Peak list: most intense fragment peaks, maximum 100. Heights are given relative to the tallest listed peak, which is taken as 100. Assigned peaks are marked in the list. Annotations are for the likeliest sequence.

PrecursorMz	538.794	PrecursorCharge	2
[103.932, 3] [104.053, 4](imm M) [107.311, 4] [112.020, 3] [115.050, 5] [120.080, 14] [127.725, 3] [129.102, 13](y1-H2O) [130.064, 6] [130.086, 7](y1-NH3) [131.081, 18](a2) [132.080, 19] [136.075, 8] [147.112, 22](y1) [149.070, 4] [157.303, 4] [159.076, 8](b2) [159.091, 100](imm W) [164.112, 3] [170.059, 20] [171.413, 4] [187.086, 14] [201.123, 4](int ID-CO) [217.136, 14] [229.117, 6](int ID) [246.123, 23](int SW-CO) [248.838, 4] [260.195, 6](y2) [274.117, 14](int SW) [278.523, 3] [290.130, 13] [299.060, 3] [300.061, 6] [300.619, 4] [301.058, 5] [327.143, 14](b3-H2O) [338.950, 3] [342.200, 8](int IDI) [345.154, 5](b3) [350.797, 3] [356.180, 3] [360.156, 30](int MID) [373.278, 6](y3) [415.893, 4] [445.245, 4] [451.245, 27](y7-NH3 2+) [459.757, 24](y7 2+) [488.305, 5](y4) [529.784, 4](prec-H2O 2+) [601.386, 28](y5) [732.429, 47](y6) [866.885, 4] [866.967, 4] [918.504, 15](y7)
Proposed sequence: ASWMIDIIK (high)
Modifications: none; Matched intensity: 69%; Precursor neutral mass: 1075.573 Da

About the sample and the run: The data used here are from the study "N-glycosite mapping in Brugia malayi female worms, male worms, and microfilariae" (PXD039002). Organism: Brugia malayi. Recorded for this sample: material: whole worms; time: adult female; treatment: PNGase F deglycosylation in 18O water; extract: total tryptic peptides (no enrichment). The proteins were cleaved with trypsin. Instrument used: Q Exactive. Fragmentation used: HCD.